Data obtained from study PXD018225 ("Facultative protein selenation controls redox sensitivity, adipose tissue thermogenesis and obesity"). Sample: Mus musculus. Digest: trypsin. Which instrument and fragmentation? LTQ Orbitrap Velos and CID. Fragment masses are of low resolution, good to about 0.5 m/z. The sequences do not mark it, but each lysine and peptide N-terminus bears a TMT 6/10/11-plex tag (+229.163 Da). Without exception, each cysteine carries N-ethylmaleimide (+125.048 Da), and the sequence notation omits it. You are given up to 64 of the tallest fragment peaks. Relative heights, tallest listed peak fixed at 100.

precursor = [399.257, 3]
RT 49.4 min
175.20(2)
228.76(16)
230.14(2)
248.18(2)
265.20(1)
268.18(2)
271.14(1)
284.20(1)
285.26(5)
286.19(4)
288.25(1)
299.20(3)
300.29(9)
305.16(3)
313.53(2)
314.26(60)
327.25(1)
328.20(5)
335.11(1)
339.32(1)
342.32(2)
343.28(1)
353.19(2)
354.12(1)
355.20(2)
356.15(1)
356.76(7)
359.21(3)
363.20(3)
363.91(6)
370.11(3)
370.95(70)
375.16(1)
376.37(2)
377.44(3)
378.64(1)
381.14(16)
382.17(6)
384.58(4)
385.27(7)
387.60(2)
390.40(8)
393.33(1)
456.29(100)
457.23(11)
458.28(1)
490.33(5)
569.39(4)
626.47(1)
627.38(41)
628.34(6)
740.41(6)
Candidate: LFHIPAIR
Chance of being right: 99%
Explained intensity: 72%; Bond coverage: 4 of 7; Measured neutral mass: 1194.749 Da; Order taken from the database: L1-F2, A6-R8
What each peak is: y3 at 359.21; y4 at 456.29; y4^2+ at 228.76; y5 at 569.39; b2 at 490.33; b3 at 627.38; b3^2+ at 314.26; b4 at 740.41; b4^2+ at 370.95; y4 isotope at 457.23; b3 isotope at 628.34